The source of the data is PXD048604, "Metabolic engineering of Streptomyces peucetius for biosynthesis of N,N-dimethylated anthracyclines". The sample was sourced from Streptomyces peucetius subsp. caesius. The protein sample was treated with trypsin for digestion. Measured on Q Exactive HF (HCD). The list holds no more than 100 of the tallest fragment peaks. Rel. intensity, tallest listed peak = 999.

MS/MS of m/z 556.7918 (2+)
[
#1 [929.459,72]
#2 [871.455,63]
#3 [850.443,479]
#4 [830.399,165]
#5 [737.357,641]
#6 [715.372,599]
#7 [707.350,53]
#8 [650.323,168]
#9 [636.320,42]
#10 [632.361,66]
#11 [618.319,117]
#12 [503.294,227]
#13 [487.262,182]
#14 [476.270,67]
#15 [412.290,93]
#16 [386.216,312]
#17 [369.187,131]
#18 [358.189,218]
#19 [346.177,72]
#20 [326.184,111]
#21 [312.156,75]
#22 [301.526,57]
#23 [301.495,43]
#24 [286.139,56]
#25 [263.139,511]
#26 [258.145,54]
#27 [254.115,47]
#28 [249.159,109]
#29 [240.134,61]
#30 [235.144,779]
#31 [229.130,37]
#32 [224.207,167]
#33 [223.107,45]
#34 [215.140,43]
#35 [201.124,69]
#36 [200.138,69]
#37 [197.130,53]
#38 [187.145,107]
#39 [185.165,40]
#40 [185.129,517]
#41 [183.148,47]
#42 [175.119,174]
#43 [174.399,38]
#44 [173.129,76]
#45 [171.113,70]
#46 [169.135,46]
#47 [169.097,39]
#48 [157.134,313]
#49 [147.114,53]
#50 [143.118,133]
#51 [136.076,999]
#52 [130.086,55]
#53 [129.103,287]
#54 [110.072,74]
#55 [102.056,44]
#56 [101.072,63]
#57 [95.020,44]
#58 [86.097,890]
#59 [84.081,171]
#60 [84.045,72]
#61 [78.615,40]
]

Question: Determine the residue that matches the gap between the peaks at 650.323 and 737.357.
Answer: The gap equals 87.034 and corresponds to serine (S), which has a residue mass of 87.032.

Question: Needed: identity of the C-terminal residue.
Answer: R (arginine).

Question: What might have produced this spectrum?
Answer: VYLSYTPGGR
Posterior probability: 0.99
Also possible: -

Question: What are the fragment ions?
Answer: 136.076 -> imm Y, 86.097 -> imm L/I, 235.144 -> a2, 737.357 -> y7, 263.139 -> b2, 850.443 -> y8, 386.216 -> y4, 487.262 -> y5, 175.119 -> y1, 650.323 -> y6, 173.129 -> int. LS-CO, 201.124 -> int. LS

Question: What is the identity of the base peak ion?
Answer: What appears at m/z 136.076 is imm Y, namely the immonium ion of tyrosine.